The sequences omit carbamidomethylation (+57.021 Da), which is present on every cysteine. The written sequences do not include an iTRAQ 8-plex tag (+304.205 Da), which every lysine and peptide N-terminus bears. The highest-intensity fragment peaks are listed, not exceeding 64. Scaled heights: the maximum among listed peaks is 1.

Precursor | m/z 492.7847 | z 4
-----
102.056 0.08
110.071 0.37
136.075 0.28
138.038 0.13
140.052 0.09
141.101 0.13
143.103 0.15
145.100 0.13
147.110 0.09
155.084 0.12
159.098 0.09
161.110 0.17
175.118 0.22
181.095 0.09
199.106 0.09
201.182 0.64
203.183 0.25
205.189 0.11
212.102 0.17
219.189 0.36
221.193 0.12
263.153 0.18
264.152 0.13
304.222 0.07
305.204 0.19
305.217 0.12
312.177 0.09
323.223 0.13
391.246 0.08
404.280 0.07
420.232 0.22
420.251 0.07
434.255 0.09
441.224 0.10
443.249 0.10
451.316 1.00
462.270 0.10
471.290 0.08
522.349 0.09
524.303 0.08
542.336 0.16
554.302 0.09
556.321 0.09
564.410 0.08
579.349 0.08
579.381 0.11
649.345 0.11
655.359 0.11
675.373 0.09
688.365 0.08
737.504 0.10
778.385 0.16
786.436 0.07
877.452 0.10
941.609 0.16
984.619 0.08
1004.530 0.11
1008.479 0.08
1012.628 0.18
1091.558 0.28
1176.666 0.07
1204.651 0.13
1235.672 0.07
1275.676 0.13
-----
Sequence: DTQEVMLEPGLK
Confidence in the match: highly likely
Other candidates: KFGAAMVTLEHR (less likely)
Another sequence also explains some of the peaks.
Mods: only the fixed ones; Calculated monoisotopic mass: 1967.0859 Da; Precursor error: +12.1 ppm; Explained intensity: 18%; Backbone bonds with an ion: 7 of 11; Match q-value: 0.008; Neutral mass: 1967.110 Da; Residues the ladder does not order: T2-Q3, L7-G10
Peaks accounted for (top candidate):
* 420.23 = b1
* 451.32 = y1
* 564.41 = y2
* 649.35 = b3
* 778.39 = b4
* 877.45 = b5
* 1008.48 = b6

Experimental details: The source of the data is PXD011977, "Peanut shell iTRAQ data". Sample origin: Arachis hypogaea. Conditions of this sample: run type: fraction series; material: shell; extract: high-pH reversed-phase peptide fraction; itraq channels: mixed treatment conditions. Enzyme used for proteolysis: trypsin. Spectra were acquired on TripleTOF 5600.